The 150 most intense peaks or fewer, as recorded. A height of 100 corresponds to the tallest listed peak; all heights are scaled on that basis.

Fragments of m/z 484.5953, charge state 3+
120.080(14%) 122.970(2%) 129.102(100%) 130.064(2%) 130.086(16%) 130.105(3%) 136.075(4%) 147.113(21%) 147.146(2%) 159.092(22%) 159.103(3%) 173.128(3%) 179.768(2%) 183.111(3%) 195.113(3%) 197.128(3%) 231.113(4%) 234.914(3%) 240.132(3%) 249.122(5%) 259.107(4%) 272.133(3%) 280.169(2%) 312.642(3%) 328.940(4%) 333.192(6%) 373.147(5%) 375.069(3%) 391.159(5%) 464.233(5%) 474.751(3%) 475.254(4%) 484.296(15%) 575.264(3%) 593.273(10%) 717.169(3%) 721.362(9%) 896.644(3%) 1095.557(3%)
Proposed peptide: VKEFNLKEMWK
Probability correct: 0.99
Not ruled out: none
PTMs: none; Molecular formula: C68H106N16O17S; Calculated monoisotopic mass: 1450.7643 Da; Bonds covered: 7 of 10; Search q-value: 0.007; Protein match: Isocitrate dehydrogenase [NADP] (PF3D7_1345700, Q8I6T2); Protein's organism: Plasmodium falciparum; Observed mass: 1450.764 Da
Explained peaks: 129.102 [y1-H2O+] | 159.092 [imm(W)] | 147.113 [y1+] | 130.086 [y1-NH3+] | 120.080 [imm(F)] | 593.273 [y4+] | 721.362 [y5+] | 333.192 [y2+] | 464.233 [y3+] | 391.159 [internal EFN] | 475.254 [y7++ 13C] | 1095.557 [y8+] | 474.751 [y7++] | 575.264 [y4-H2O+] | 130.105 [y1-H2O+ 13C]

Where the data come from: The material is from Plasmodium falciparum 3D7. Recorded for this sample: material: infected red blood cells, mid-trophozoite stage; genotype: PTP7-GFP endogenous tag; treatment: GFP-Trap pull-down of PTP7-GFP; time: mid-trophozoite stage; medium: RPMI 1640 with human serum and AlbuMAX II, human red blood cells; extract: co-immunoprecipitation eluate (GFP-Trap). The enzyme used for digestion was trypsin. Mass spectrometer used: Q Exactive HF.